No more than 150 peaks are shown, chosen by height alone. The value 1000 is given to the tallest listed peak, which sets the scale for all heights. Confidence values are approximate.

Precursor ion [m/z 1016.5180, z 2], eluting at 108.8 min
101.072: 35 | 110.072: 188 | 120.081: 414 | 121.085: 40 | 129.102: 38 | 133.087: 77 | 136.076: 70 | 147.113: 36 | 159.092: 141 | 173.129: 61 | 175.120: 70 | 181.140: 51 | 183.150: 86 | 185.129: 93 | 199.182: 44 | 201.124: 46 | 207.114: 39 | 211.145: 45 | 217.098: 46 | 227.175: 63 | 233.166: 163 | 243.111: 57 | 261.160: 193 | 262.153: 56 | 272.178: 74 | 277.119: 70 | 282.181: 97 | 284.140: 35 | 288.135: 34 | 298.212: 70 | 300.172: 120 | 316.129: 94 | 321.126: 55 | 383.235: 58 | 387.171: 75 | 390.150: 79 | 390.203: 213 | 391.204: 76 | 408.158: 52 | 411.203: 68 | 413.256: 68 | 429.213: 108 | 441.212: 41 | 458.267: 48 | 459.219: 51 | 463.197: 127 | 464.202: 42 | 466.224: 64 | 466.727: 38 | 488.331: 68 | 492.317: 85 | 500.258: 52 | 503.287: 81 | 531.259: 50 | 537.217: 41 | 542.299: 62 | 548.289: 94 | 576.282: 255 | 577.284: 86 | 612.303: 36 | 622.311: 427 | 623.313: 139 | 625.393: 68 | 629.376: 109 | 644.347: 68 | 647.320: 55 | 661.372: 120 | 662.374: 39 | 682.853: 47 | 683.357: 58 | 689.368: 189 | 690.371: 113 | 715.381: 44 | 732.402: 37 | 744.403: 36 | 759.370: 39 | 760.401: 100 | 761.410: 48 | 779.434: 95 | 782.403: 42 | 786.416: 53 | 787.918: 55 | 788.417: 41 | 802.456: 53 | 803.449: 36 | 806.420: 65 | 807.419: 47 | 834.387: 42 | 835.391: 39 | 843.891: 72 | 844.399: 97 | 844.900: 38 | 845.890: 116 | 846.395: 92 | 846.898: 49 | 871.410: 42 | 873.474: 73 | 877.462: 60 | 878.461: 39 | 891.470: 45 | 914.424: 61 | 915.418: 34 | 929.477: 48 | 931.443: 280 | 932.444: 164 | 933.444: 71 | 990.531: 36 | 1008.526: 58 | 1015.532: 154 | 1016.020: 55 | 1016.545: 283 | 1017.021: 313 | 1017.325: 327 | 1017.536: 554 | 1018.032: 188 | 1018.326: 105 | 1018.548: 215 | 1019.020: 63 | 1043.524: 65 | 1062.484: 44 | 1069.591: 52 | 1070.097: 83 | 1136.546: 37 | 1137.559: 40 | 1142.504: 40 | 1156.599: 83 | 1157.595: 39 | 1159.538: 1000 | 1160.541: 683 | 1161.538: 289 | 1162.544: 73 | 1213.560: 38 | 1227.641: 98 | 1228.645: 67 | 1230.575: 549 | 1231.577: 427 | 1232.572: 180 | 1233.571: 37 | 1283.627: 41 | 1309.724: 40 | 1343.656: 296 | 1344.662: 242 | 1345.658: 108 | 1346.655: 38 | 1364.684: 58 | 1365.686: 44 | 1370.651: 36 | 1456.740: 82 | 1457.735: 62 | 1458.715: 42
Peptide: LFEWLIAPMPPDHFYR, high
Modified residues: none | Formula: C100H138N22O22S | Bonds covered: 11 of 15 | Taxon: Homo sapiens | Neutral mass: 2031.021 Da | Residues the ladder does not order: L1-F2, P11-D12, H13-Y15
Peak assignments:
1159.54	y9
1160.54	y9 iso1
1230.58	y10
622.31	y4
1231.58	y10 iso1
120.08	F immonium
1343.66	y11
1161.54	y9 iso2
931.44	y7
576.28	b4
1344.66	y11 iso1
390.20	b3
261.16	b2
689.37	b5
110.07	H immonium
1232.57	y10 iso2
932.44	y7 iso1
233.17	a2
159.09	W immonium
623.31	y4 iso1
463.20	int(FEW)
300.17	int(WL)
661.37	a5
690.37	b5 iso1
1345.66	y11 iso2
429.21	int(EWL)
282.18	int(IAP)
316.13	int(EW)
548.29	a4
185.13	int(IA)
577.28	b4 iso1
1456.74	y12
391.20	b3 iso1
272.18	int(WL-CO)
1162.54	y9 iso3
933.44	y7 iso2
298.21	int(LIA)
136.08	Y immonium
175.12	y1
277.12	int(FE)
411.20	int(EWL-H2O)
413.26	int(WLI)
227.18	int(LI)
542.30	int(EWLI)
1457.74	y12 iso1
914.42	y7-NH3
802.46	b6
1062.48	y8
199.18	int(LI-CO)
834.39	y6
464.20	int(FEW) iso1
121.09	F immonium iso1
1142.50	y9-NH3
835.39	y6 iso1
662.37	a5 iso1
1346.66	y11 iso3
1213.56	y10-NH3
1233.57	y10 iso3
288.14	int(EW-CO)

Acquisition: The sample derives from Homo sapiens. Sample conditions: material: cultured cells; method: SILAC triplex (light, medium, heavy), Q Exactive HCD DDA; mixed cell types: embryonic stem cells, embryonic stem cell-derived MSC, bone marrow-derived MSC; extract: nuclear protein fraction; fraction: 4. Enzyme used for proteolysis: trypsin. Note that fragmentation was by HCD.